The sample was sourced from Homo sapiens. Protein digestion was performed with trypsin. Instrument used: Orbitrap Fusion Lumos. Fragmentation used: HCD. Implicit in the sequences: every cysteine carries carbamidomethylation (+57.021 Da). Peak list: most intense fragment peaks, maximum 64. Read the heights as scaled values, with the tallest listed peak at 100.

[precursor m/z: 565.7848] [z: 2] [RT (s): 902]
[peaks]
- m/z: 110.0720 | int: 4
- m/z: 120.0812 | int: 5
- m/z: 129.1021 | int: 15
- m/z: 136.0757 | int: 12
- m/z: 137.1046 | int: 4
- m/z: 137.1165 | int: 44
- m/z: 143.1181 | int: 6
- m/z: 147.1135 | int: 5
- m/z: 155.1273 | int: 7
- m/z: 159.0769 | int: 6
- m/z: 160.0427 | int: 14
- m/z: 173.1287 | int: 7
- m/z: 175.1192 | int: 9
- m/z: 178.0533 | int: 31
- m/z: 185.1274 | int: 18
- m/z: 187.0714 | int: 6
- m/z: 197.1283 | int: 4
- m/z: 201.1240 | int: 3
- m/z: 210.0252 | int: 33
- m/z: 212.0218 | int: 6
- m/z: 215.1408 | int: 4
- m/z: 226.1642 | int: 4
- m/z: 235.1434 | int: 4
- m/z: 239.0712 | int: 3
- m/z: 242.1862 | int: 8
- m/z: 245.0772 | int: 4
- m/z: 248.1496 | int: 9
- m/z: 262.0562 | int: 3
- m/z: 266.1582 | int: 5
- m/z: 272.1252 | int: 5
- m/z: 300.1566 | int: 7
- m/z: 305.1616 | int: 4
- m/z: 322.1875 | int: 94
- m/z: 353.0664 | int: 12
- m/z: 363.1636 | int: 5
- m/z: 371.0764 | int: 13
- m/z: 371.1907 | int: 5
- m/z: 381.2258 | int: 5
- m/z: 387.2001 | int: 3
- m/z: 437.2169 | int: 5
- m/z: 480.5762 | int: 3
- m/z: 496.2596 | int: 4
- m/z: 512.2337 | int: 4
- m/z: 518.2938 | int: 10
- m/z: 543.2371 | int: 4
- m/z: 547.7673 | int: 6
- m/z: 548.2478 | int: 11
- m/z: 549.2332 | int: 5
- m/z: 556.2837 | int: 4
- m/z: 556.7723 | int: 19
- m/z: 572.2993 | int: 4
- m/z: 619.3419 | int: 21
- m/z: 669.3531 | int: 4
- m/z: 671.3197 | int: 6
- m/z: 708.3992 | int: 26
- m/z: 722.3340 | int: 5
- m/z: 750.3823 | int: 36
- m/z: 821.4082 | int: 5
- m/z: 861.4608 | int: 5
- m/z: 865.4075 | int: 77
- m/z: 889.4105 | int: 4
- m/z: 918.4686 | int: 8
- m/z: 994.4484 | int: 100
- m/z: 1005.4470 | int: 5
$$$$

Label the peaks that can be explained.
136.0757 imm. Y, 185.1274 y1, 248.1496 b2-H2O, 266.1582 b2, 518.2938 y4, 556.7723 precursor-H2O++, 619.3419 y5, 750.3823 y6, 865.4075 y7, 994.4484 y8

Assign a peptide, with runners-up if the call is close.
K(+8)EDMTYAVR(+10) (confident)

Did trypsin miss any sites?
None present.

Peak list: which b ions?
b2.